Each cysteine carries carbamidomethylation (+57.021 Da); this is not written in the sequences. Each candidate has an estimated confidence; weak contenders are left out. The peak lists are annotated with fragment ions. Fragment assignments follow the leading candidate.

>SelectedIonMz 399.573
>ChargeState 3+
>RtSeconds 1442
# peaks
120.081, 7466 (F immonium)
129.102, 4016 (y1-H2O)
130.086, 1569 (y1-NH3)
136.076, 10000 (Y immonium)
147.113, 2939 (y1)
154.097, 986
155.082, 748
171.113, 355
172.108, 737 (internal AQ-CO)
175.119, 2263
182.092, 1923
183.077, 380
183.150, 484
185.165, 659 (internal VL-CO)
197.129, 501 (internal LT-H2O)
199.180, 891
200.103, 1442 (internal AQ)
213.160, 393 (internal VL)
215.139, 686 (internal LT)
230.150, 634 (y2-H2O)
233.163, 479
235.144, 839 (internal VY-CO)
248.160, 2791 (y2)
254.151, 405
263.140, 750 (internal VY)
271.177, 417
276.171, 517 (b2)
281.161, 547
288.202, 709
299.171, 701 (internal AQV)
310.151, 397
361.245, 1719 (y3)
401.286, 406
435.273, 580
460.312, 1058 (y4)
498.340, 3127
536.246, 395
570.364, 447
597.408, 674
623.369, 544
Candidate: FKAQVYVLTK [99%]
Mods: none | Calculated monoisotopic mass: 1195.6965 Da | Explained intensity: 70% | Cleavages seen: 5 of 9 | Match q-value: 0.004 | Order not fixed by the main ion series: F1-K2, A3-Y6

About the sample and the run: Digestion: trypsin. Acquisition: HCD on Q Exactive HF.